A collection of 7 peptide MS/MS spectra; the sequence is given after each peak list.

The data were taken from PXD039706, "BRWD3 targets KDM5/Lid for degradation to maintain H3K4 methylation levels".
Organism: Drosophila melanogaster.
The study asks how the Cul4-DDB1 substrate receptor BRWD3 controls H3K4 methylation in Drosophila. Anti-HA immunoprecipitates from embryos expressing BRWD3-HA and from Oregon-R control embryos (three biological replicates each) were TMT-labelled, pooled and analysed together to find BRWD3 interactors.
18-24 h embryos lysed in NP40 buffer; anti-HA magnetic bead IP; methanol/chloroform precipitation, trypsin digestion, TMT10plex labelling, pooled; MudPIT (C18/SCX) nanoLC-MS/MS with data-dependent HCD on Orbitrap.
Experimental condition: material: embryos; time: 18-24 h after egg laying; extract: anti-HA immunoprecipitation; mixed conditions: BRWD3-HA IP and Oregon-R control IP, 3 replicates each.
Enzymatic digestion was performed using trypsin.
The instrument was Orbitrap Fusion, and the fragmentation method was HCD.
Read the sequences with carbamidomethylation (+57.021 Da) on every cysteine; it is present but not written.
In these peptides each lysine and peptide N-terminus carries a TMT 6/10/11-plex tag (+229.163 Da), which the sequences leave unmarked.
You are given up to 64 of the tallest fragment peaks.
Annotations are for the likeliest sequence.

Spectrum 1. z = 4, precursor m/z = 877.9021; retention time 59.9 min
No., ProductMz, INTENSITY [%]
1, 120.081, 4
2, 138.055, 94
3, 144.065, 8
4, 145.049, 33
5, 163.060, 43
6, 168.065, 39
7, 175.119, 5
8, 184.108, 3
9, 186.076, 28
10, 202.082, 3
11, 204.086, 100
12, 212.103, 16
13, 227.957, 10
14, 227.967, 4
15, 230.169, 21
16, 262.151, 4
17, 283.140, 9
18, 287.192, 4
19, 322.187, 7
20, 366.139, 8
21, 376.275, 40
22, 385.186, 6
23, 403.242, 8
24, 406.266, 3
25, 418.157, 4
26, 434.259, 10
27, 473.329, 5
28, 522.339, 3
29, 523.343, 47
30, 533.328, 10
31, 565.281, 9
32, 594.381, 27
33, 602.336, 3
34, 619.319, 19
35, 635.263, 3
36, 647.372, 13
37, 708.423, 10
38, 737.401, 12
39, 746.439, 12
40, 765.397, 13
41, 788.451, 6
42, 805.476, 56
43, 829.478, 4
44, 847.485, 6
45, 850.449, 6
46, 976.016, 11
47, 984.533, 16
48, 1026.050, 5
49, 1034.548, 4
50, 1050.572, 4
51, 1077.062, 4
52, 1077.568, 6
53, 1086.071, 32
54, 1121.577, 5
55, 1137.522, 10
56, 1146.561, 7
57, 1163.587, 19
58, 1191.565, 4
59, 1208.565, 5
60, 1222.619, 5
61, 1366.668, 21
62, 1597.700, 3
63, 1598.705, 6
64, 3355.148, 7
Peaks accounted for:
204.086	oxonium HexNAc
138.055	oxonium HexNAc fragment
805.476	y5
523.343	y2
376.275	y1
168.065	oxonium HexNAc-2H2O
1086.071	Y1^2
186.076	oxonium HexNAc-H2O
594.381	y3
230.169	intact tag
1163.587	b9
984.533	Y0^2
212.103	PN internal
647.372	b4
746.439	b5
708.423	y4
533.328	b3
434.259	b2
283.140	PNA internal
403.242	y5^2
366.139	oxonium HexHexNAc
144.065	oxonium HexNAc fragment
1146.561	b9-NH3
788.451	y5-NH3
847.485	b6
1222.619	y9
1121.577	y8
829.478	b6-H2O
120.081	Imm-F
287.192	b1
1034.548	y7
418.157	TSND internal
202.082	SN internal
184.108	PN-CO internal
406.266	a2
Peptide candidates: {"GFVN(HexNAc2Hex7)VTSNDPNAFK": "90%"}
Intensity explained: 72% | Bonds covered: 12 of 13 | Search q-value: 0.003 | Protein match: 26-29kD-proteinase (CtsK1, Q9V3U6) | Measured neutral mass: 3507.579 Da | Order not shown by the fragments: N8-D9

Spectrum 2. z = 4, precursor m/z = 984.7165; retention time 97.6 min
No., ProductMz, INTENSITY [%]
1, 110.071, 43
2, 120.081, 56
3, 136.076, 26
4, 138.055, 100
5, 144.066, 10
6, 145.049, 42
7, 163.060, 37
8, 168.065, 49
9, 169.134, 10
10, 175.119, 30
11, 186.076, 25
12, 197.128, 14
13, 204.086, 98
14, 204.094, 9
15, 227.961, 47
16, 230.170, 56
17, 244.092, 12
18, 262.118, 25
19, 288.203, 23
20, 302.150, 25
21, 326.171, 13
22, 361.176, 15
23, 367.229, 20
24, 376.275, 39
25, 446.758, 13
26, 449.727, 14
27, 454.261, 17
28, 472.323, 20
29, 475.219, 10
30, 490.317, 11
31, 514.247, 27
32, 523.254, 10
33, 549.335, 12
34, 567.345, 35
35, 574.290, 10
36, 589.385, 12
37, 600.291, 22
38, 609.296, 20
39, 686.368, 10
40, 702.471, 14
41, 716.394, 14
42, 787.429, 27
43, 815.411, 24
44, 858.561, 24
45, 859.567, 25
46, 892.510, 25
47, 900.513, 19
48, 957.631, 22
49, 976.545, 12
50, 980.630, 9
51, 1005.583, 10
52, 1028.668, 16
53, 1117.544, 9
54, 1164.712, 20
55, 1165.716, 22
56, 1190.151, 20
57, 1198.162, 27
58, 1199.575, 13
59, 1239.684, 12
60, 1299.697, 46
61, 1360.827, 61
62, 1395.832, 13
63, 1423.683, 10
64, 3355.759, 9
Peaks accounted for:
138.055	oxonium HexNAc fragment
204.086	oxonium HexNAc
230.170	intact tag
120.081	Imm-F
168.065	oxonium HexNAc-2H2O
1299.697	Y1^2
110.071	Imm-H
567.345	b3
175.119	y1
787.429	y7
1198.162	Y0^2
186.076	oxonium HexNAc-H2O
892.510	b6
262.118	NF internal
288.203	y2
472.323	y4
367.229	b1
900.513	y8
454.261	b2
716.394	y6
326.171	PID internal
446.758	b6^2
549.335	b3-H2O
144.066	oxonium HexNAc fragment
Peptide candidates: {"HSLPIDLN(HexNAc2Hex7)FTQLAEDALLR": "90%"}
Intensity explained: 51% | Bonds covered: 10 of 18 | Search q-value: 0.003 | Protein match: Female sterile (1) M3 (fs(1)M3, Q9W451) | Measured neutral mass: 3934.837 Da | Order not shown by the fragments: P4-D6, L7-Q11, E14-D15, A16-L17

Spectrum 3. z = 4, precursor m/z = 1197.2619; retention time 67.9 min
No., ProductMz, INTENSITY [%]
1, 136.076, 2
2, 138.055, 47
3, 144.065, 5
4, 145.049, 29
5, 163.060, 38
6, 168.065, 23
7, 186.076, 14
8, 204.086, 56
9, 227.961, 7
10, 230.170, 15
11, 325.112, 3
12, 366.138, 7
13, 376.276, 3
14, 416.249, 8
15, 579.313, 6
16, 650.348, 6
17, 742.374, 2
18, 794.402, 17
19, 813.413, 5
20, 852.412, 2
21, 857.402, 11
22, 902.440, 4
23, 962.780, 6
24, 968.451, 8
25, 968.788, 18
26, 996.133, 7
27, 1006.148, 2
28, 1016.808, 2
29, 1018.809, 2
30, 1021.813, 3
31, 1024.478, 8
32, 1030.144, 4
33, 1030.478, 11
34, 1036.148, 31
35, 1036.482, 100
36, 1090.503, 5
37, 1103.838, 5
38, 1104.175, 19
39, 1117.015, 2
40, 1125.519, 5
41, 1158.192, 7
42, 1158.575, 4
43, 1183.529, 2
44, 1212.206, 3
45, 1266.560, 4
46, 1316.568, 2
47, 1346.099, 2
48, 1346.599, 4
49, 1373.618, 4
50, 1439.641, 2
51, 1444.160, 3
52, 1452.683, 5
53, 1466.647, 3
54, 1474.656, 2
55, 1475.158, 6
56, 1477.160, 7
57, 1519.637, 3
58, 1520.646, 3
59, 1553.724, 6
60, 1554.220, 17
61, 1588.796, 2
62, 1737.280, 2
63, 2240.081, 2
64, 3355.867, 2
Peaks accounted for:
1036.482	Y1^3+i
204.086	oxonium HexNAc
138.055	oxonium HexNAc fragment
1036.148	Y1^3
168.065	oxonium HexNAc-2H2O
1104.175	Y2^3+i
968.788	Y0^3+i
1554.220	Y1^2+i
794.402	y11^2
230.170	intact tag
186.076	oxonium HexNAc-H2O
857.402	b4
968.451	Y0^3
416.249	b1
366.138	oxonium HexHexNAc
579.313	b2
650.348	y4
1553.724	Y1^2
1103.838	Y2^3
144.065	oxonium HexNAc fragment
813.413	y5
1158.575	y8
902.440	y13^2
376.276	y1
742.374	b3
1183.529	b7-H2O
136.076	Imm-Y
1316.568	b8
Peptide candidates: {"WYYDNETDICRPFTYGGCK with an N-glycan of about 1882 Da, composition not settled, taking the precursor as the M+1 isotope peak": "90%"}
Measured neutral mass: 4785.018 Da

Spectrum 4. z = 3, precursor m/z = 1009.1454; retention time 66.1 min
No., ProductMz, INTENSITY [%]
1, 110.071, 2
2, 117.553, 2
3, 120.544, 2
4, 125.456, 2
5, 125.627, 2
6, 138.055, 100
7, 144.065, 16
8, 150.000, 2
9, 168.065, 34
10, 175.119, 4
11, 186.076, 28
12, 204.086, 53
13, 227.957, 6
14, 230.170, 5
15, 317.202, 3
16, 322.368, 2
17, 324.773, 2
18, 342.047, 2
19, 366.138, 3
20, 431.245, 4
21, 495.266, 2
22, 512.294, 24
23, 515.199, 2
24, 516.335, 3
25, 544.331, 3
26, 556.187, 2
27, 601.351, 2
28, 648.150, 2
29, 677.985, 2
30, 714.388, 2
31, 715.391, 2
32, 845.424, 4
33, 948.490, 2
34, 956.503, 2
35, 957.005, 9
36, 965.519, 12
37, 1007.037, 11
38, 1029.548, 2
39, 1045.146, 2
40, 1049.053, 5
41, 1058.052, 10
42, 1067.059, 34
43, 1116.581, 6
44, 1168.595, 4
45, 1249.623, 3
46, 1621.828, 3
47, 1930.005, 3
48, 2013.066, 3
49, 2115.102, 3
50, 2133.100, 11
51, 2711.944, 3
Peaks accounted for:
138.055	oxonium HexNAc fragment
204.086	oxonium HexNAc
1067.059	Y1^2
168.065	oxonium HexNAc-2H2O
186.076	oxonium HexNAc-H2O
512.294	y4
144.065	oxonium HexNAc fragment
965.519	Y0^2
2133.100	Y1
1116.581	y10
230.170	intact tag
1168.595	Y2^2
175.119	y1
431.245	b2
845.424	y7
516.335	a3
1249.623	Y3^2
366.138	oxonium HexHexNAc
544.331	b3
317.202	b1
110.071	Imm-H
1029.548	y9
715.391	b5
601.351	b4
495.266	y4-NH3
Peptide candidates: {"SNLGN(HexNAc3Hex3)VSALAFDHLSR": "90%"}
Intensity explained: 81% | Bonds covered: 10 of 15 | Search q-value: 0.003 | Measured neutral mass: 3024.414 Da | Order not shown by the fragments: A8-L9, A10-D12, H13-S15

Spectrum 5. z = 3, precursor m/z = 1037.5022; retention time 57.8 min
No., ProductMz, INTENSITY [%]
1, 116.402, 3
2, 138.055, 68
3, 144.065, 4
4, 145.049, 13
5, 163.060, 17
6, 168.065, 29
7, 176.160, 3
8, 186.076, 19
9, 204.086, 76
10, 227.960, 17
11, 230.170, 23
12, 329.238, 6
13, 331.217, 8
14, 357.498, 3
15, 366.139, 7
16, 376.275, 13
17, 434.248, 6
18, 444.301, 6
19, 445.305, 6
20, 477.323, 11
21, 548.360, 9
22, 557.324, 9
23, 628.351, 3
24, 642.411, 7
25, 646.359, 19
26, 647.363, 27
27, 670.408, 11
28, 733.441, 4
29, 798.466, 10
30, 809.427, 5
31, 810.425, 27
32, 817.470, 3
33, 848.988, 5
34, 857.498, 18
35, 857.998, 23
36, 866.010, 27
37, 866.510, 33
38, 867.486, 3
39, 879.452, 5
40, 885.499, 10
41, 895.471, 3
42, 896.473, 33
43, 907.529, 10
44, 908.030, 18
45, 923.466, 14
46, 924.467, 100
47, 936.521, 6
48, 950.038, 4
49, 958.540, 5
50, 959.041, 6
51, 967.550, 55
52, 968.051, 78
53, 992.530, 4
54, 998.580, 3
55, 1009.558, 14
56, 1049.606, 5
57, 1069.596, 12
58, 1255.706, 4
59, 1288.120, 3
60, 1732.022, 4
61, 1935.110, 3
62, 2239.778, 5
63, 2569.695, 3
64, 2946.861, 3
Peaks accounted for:
968.051	Y1^2+i
204.086	oxonium HexNAc
138.055	oxonium HexNAc fragment
967.550	Y1^2
866.510	Y0^2+i
168.065	oxonium HexNAc-2H2O
866.010	Y0^2
230.170	intact tag
186.076	oxonium HexNAc-H2O
857.498	a6
376.275	y1
670.408	b4
477.323	y2
798.466	b5
885.499	b6
548.360	y3
557.324	b3
366.139	oxonium HexHexNAc
642.411	a4
329.238	b1
144.065	oxonium HexNAc fragment
733.441	y5
998.580	b7
867.486	b6-H2O
Peptide candidates: {"VNNLQSIAN(HexNAc2Hex6)ATK isolated at M+1": "90%"}
Intensity explained: 54% | Bonds covered: 9 of 11 | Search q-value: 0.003 | Protein match: Laminin subunit beta-1 (LanB1, P11046) | Measured neutral mass: 3109.485 Da (M+1 peak) | Order not shown by the fragments: A8-N9

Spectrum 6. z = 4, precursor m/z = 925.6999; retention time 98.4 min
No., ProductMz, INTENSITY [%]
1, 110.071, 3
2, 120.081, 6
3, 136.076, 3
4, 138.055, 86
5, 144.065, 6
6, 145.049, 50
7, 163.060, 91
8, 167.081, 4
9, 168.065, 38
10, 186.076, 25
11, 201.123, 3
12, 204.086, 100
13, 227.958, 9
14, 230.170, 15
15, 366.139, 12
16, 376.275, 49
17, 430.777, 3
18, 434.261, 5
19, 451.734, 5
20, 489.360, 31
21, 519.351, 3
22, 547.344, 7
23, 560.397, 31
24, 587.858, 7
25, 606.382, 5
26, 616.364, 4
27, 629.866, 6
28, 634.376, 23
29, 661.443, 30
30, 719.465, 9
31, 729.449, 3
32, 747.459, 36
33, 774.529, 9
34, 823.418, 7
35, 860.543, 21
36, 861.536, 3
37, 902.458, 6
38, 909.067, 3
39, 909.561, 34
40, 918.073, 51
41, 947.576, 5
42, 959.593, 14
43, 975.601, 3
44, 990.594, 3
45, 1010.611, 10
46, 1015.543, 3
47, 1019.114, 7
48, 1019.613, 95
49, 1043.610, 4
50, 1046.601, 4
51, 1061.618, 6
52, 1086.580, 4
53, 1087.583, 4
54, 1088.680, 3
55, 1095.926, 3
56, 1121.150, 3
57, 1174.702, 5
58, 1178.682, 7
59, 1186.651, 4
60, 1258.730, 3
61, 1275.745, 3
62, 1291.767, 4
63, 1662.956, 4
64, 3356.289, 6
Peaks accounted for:
204.086	oxonium HexNAc
1019.613	Y1^2
138.055	oxonium HexNAc fragment
918.073	Y0^2
376.275	y1
168.065	oxonium HexNAc-2H2O
747.459	b5
489.360	y2
560.397	y3
661.443	y4
186.076	oxonium HexNAc-H2O
634.376	b4
860.543	b6
230.170	intact tag
366.139	oxonium HexHexNAc
774.529	y5
719.465	a5
547.344	b3
144.065	oxonium HexNAc fragment
120.081	Imm-F
1061.618	b8
606.382	a4
947.576	b7
434.261	b2
1174.702	b9
616.364	b4-H2O
1043.610	b8-H2O
975.601	y7
519.351	a3
1258.730	b10-NH3
1121.150	Y2^2
729.449	b5-H2O
201.123	LS internal
1088.680	y8
1275.745	b10
Peptide candidates: {"GFLSILSN(HexNAc2Hex9)LTAIK": "90%"}
Intensity explained: 70% | Bonds covered: 11 of 12 | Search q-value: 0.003 | Protein match: Laminin subunit gamma-1 (LanB2, P15215) | Measured neutral mass: 3698.770 Da | Order not shown by the fragments: G1-F2

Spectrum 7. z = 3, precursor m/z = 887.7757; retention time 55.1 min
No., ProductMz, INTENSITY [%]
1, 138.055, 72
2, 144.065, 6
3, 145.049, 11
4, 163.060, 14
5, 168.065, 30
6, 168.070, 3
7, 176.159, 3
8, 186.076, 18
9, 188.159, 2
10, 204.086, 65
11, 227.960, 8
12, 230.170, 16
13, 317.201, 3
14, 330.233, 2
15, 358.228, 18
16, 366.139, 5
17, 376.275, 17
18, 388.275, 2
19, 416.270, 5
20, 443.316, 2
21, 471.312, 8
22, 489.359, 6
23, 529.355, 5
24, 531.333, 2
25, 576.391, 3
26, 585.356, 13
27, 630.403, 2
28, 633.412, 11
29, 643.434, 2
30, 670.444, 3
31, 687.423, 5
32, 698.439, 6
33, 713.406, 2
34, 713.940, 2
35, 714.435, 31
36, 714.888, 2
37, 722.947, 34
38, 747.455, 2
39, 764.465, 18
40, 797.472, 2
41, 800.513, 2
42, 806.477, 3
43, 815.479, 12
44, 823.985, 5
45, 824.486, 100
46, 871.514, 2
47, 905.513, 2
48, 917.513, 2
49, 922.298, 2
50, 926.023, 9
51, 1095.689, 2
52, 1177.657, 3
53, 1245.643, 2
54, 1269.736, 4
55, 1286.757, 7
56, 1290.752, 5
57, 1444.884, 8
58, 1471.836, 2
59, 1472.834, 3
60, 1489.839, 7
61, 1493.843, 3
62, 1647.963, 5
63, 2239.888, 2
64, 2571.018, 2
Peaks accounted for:
824.486	Y1^2
138.055	oxonium HexNAc fragment
204.086	oxonium HexNAc
722.947	Y0^2
168.065	oxonium HexNAc-2H2O
358.228	b1
186.076	oxonium HexNAc-H2O
376.275	y1
230.170	intact tag
585.356	b3
633.412	y4
926.023	Y2^2
471.312	b2
1444.884	Y0
144.065	oxonium HexNAc fragment
698.439	b4
489.359	y2
1647.963	Y1
366.139	oxonium HexHexNAc
670.444	a4
576.391	y3
443.316	a2
330.233	a1
747.455	y5
Peptide candidates: {"QLNIN(HexNAc2Hex5)GSLK": "90%"}
Intensity explained: 70% | Bonds covered: 8 of 8 | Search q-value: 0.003 | Protein match: Female sterile (1) M3 (fs(1)M3, Q9W451) | Measured neutral mass: 2660.305 Da | Order not shown by the fragments: none